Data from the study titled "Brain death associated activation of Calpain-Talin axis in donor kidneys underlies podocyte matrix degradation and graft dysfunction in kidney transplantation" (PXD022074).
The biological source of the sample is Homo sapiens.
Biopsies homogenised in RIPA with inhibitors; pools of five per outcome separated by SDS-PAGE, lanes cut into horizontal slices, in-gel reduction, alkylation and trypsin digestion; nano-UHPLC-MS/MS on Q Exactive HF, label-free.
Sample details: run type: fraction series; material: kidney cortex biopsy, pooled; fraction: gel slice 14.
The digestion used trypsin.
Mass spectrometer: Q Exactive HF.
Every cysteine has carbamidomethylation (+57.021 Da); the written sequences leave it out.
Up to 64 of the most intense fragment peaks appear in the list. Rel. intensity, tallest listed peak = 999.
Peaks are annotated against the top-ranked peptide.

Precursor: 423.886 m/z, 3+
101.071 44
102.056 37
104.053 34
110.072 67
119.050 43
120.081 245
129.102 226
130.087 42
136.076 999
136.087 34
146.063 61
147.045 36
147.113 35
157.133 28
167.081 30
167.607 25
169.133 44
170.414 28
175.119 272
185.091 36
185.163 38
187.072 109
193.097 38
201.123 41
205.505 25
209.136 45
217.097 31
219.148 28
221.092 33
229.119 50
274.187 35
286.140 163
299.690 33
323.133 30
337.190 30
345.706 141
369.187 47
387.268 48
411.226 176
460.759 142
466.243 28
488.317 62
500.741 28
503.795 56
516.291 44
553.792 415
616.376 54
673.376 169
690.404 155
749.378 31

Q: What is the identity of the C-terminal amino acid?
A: The residue is arginine (R).

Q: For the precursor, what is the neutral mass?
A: Computed: 1268.636 Da. Method: (m/z − 1.00728) × 3.

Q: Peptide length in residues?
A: The peptide has 10 residues.

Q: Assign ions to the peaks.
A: 175.12 = y(1), 690.40 = y(5), 345.71 = y(5)²⁺, 411.23 = y(6)²⁺, 460.76 = y(7)²⁺, 553.79 = y(9)²⁺, 221.09 = b(2), 673.38 = y(5)-NH3, 337.19 = y(5)-NH3²⁺, 193.10 = a(2), 187.07 = GE internal, 201.12 = EV-CO internal, 229.12 = EV internal, 286.14 = GEV internal, 516.29 = PVYR internal, 102.06 = immonium E, 104.05 = immonium M, 136.08 = immonium Y

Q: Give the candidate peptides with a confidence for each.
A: {"YGEVMPVYRR": "firm, 99%"}

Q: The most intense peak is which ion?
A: The identity of the m/z 136.076 peak is immonium Y: the immonium ion of tyrosine.

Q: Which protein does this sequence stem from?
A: Protein TMED8 (TMED8, Q6PL24), residues 273 to 282.